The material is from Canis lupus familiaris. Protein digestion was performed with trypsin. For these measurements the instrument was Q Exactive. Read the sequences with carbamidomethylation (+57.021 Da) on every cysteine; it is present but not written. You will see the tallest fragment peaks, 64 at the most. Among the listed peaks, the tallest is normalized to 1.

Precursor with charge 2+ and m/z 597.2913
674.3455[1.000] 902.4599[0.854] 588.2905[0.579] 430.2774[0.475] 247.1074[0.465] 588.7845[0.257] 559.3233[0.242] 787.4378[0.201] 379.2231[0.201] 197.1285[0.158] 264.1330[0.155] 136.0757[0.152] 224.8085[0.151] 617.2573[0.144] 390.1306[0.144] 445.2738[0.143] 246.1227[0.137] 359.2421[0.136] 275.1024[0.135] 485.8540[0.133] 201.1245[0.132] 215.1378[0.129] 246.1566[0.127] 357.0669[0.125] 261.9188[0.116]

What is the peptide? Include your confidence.
QYDIDEAIAR, 99%

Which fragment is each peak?
- imm Y, 136.0757
- y2, 246.1566
- a2, 264.1330
- b2-NH3, 275.1024
- y3, 359.2421
- b3-NH3, 390.1306
- y4, 430.2774
- y5, 559.3233
- parent-H2O++, 588.2905
- parent-NH3++, 588.7845
- b5-H2O, 617.2573
- y6, 674.3455
- y7, 787.4378
- y8, 902.4599

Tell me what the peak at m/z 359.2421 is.
The ion y3 accounts for m/z 359.2421: the last 3 residues (IAR), charge 1+.

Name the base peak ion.
m/z 674.3455: y6, the last 6 residues (DEAIAR), charge 1+.

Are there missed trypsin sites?
Count: 0.